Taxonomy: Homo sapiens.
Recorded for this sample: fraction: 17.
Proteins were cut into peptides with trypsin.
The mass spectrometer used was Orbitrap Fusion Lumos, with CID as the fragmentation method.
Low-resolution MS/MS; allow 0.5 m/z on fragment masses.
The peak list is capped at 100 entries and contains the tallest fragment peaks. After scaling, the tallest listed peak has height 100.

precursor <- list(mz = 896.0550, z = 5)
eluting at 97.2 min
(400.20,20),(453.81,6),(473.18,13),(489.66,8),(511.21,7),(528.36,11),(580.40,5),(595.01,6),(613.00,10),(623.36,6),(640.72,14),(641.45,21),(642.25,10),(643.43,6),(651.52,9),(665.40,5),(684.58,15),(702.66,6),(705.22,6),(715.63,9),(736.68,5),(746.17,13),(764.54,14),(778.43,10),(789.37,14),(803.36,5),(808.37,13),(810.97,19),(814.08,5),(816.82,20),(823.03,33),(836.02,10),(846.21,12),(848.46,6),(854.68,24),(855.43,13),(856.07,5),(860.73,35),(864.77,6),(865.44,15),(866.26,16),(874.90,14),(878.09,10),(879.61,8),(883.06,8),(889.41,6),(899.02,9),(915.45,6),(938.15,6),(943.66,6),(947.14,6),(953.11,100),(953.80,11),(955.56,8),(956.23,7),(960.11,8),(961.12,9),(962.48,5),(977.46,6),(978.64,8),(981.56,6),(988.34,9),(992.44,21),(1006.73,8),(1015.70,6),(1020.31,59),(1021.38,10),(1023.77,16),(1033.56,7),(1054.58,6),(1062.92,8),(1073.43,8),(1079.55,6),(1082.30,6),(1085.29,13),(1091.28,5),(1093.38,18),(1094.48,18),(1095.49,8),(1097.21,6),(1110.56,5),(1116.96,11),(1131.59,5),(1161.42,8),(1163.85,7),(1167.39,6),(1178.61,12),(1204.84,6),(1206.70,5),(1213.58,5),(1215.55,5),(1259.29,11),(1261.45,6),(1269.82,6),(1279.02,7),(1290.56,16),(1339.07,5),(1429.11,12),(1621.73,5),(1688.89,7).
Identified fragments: 400.20 is y3, 473.18 is b4++, 489.66 is y8++, 511.21 is y4-NH3, 528.36 is y4, 623.36 is y5-H2O, 641.45 is y5, 642.25 is y5 isotope, 778.43 is y6, 810.97 is y14++, 823.03 is b16+++, 848.46 is y7-NH3, 860.73 is b17+++, 865.44 is y7, 953.11 is b19+++, 961.12 is b11++, 978.64 is y8, 1023.77 is b21+++, 1093.38 is y9, 1131.59 is b6, 1206.70 is y10, 1259.29 is y31+++, 1290.56 is b17++ or y11-NH3
Sequences that fit:
* [TMT6plex]-K[TMT6plex]DQDSVGEMK[TMT6plex]DEGEETLNYPDTTIDLSHLQPQR, 98%
PTMs: a TMT 6/10/11-plex tag on the N-terminus, a TMT 6/10/11-plex tag on K1 and a TMT 6/10/11-plex tag on K10
Explained intensity: 36%
Cleavages seen: 16 of 32
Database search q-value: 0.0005
Organism: Homo sapiens